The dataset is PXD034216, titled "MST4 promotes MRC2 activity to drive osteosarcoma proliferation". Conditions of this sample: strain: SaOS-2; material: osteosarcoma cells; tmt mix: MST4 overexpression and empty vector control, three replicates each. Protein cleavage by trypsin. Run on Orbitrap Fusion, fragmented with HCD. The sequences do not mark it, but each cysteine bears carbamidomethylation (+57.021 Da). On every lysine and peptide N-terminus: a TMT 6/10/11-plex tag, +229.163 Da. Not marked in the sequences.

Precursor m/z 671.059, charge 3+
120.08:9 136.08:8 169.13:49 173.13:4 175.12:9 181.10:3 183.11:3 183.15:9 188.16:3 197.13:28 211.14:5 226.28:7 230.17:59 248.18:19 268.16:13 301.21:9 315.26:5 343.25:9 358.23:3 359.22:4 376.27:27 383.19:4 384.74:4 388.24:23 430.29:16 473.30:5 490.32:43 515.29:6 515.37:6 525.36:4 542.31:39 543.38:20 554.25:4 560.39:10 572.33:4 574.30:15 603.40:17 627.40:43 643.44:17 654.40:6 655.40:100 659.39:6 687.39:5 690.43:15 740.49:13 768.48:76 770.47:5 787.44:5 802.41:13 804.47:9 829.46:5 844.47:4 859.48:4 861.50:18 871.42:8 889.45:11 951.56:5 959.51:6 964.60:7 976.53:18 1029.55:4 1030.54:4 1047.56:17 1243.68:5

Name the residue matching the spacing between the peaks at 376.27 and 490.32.
It works out to 114.05, which fits asparagine (N) (residue mass 114.04).

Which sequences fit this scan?
ASPGLLPVAN(+0.98)GNSLNK - almost certain, 99%

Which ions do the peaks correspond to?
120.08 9 ?
136.08 8 ?
169.13 49 int PV-CO
173.13 4 ?
175.12 9 ?
181.10 3 ?
183.11 3 ?
183.15 9 int LP-CO
188.16 3 ?
197.13 28 int PV
211.14 5 int LP
226.28 7 ?
230.17 59 intact tag
248.18 19 ?
268.16 13 int PGL
301.21 9 b1
315.26 5 ?
343.25 9 ?
358.23 3 ?
359.22 4 ?
376.27 27 y1
383.19 4 int PVAN(+0.98)
384.74 4 ?
388.24 23 b2
430.29 16 ?
473.30 5 ?
490.32 43 y2
515.29 6 ?
515.37 6 ?
525.36 4 ?
542.31 39 b4
543.38 20 ?
554.25 4 int PVAN(+0.98)GN
560.39 10 ?
572.33 4 ?
574.30 15 ?
603.40 17 y3
627.40 43 a5
643.44 17 ?
654.40 6 ?
655.40 100 b5
659.39 6 ?
687.39 5 ?
690.43 15 y4
740.49 13 a6
768.48 76 b6
770.47 5 ?
787.44 5 y5-NH3
802.41 13 ?
804.47 9 y5
829.46 5 ?
844.47 4 y6-NH3
859.48 4 ?
861.50 18 y6
871.42 8 ?
889.45 11 ?
951.56 5 ?
959.51 6 y7-NH3
964.60 7 b8
976.53 18 y7
1029.55 4 y8-H2O
1030.54 4 y8-NH3
1047.56 17 y8
1243.68 5 y10